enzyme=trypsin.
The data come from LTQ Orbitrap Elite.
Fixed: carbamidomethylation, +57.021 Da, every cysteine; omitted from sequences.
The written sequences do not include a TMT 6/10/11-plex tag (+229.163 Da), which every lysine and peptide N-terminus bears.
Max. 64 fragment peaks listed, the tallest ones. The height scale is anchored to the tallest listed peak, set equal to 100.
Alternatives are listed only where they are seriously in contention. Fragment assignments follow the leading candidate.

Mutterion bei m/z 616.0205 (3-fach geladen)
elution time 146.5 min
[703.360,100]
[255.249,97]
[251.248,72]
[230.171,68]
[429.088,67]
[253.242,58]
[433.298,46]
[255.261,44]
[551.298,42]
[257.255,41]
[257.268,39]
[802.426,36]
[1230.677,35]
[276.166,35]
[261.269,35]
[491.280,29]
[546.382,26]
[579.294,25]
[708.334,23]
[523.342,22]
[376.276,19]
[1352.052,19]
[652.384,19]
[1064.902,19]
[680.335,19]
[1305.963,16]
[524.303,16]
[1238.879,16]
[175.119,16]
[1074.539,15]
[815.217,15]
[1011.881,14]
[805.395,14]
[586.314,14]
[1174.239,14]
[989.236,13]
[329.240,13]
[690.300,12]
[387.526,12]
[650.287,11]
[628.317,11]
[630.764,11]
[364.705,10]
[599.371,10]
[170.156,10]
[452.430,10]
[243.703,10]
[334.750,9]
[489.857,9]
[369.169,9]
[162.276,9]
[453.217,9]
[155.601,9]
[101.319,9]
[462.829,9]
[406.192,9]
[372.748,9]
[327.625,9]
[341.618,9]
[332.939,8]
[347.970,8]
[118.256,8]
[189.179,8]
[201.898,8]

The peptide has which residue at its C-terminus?
Lysine, K.

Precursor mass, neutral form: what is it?
Neutral mass = 3 × (m/z − 1.00728) = 1845.040 Da.

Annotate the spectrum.
376.276: y1+ +K
433.298: y2+ +G
546.382: y3+ +L
491.280: b2+ +FN
703.360: b4+ +PD
802.426: b5+ +V
230.171: intact tag

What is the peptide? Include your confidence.
FNPDVLQQELGK - 99%

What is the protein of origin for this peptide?
NAD(P)(+)--arginine ADP-ribosyltransferase (A0A3Q2CBI3), residues 51 to 62.

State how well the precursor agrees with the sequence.
Using the theoretical m/z of 616.0207, one obtains an error of -0.3 ppm.

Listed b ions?
b2, b4 and b5.